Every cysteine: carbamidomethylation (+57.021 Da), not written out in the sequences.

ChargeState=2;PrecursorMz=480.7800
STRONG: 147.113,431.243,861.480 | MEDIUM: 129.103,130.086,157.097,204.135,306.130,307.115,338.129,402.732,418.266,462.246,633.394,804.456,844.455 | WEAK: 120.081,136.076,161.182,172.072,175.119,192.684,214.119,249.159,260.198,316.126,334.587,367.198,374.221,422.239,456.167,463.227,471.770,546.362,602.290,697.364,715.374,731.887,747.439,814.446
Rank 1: VGGNSKGTLK
Estimated probability: 90%
Molecular formula: C40H73N13O14 | Precursor error: +5.7 ppm | Intensity explained: 69% | Bond coverage: 8 of 9 | Observed mass: 959.545 Da | Order not fixed by the main ion series: G7-T8
Annotated peaks: 129.103: a2+ | 130.086: y1-NH3+ | 147.113: y1+ | 157.097: b2+ | 172.072: int GN | 214.119: b3+ | 260.198: y2+ | 316.126: int GGNS | 374.221: y7++ | 402.732: y8++ | 418.266: y4+ | 422.239: y9-H2O++ | 431.243: y9++ | 471.770: p-H2O++ | 546.362: y5+ | 633.394: y6+ | 747.439: y7+ | 804.456: y8+ | 814.446: b9+ | 844.455: y9-NH3+ | 861.480: y9+

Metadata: Sample origin: Homo sapiens. For digestion, trypsin was used. Spectra were acquired by HCD fragmentation.